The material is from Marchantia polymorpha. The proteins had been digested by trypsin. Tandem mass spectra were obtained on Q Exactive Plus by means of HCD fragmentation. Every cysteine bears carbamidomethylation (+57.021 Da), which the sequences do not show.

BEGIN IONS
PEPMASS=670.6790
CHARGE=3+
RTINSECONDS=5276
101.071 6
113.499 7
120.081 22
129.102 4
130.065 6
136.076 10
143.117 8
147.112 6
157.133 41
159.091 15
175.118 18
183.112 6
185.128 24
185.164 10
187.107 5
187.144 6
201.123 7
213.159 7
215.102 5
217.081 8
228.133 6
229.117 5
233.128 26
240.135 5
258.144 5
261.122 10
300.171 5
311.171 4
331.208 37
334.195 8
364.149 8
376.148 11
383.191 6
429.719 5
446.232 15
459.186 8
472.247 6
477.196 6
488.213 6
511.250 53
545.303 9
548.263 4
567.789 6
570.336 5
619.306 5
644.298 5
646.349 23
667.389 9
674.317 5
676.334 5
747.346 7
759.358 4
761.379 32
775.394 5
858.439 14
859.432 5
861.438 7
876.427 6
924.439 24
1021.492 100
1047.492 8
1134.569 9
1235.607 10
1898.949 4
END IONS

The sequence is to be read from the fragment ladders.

At charge 3+, a precursor m/z of 670.6790 gives a neutral mass of 2009.015 Da.

In the y series, reading runs from the C-terminus and begins at water plus a proton (19.018):
y1 175.118: +156.100 = R
y ion 331.208: +156.090 = a gap consistent with R, or G + V
y ion 446.232: +115.024 = a mass that would fit D
y ion 545.303: +99.071 = V
y ion 646.349: +101.046 = T
y ion 761.379: +115.030 = D
y ion 924.439: +163.060 = Y
y ion 1021.492: +97.053 = P
y ion 1134.569: +113.077 = L/I
y ion 1235.607: +101.038 = T
Remaining mass between the last y ion and MH+: 774.42 = a gap that this step does not resolve

Stepping through the b ions from the N-terminus, beginning from a proton (1.007):
b2 185.128: +184.121 = a gap consistent with A + L/I
b ion 548.263: +363.135 = a gap that this step does not resolve
b ion 619.306: +71.043 = A
b ion 676.334: +57.028 = G
b ion 775.394: +99.060 = V

These singly charged ions give only part of the sequence: <184.121><363.135>AGVTLPYDTV<115.024><156.090>R. Mass does not tell L from I, so L stands for either.

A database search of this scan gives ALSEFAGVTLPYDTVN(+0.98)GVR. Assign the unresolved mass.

- AL: calculated 184.121, observed 184.121
- SEF: calculated 363.143, observed 363.135
- N(+0.98): calculated 115.027, observed 115.024
- GV: calculated 156.090, observed 156.090
Its calculated mass is 2009.011 Da, and the precursor gives 2009.015.

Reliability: confident
Fragment annotation:
| m/z | ion |
|---|---|
| 175.118 | y1 |
| 331.208 | y3 |
| 446.232 | y4 |
| 545.303 | y5 |
| 646.349 | y6 |
| 761.379 | y7 |
| 924.439 | y8 |
| 1021.492 | y9 |
| 511.250 | y9++ |
| 1134.569 | y10 |
| 567.789 | y10++ |
| 1235.607 | y11 |
| 185.128 | b2 |
| 548.263 | b5 |
| 619.306 | b6 |
| 676.334 | b7 |
| 775.394 | b8 |
| 383.191 | b4-H2O |
| 858.439 | b9-H2O |
| 157.133 | a2 |
| 183.112 | internal LS-H2O |
| 187.107 | internal VN(+0.98)-CO |
| 201.123 | internal LS |
| 215.102 | internal VN(+0.98) |
| 217.081 | internal SE |
| 228.133 | internal AGV |
| 233.128 | internal PY-CO |
| 240.135 | internal GVT-H2O |
| 258.144 | internal GVT |
| 261.122 | internal PY |
| 364.149 | internal SEF |
| 376.148 | internal PYD |
| 477.196 | internal PYDT |
| 120.081 | imm F |
| 136.076 | imm Y |